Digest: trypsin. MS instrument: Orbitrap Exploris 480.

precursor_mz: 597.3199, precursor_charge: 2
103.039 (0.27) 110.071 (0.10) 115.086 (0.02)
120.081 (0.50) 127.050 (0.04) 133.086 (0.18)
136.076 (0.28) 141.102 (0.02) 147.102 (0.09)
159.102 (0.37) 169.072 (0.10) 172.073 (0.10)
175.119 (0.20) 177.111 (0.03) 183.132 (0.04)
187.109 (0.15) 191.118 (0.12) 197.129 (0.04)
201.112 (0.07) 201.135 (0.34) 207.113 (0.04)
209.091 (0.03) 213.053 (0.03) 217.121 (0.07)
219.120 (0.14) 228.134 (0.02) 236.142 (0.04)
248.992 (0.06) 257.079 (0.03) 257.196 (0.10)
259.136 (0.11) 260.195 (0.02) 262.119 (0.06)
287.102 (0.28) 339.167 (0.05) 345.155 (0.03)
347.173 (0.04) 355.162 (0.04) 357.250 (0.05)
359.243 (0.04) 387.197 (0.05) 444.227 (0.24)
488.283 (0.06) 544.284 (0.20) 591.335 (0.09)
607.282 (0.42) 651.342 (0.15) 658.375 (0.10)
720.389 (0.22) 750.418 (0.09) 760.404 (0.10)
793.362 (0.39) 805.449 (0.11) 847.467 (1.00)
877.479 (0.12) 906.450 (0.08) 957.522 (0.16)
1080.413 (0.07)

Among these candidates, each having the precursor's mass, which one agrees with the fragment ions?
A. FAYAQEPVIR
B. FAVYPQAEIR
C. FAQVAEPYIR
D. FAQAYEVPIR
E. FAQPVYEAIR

The peptide is FAQPVYEAIR (E).

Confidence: firm
Interpreted peaks: 175.119 y1; 359.243 y3; 488.283 y4; 651.342 y5; 750.418 y6; 847.467 y7; 347.173 b3; 444.227 b4; 906.450 b8; 957.522 y8-H2O; 191.118 a2; 120.081 immonium F; 136.076 immonium Y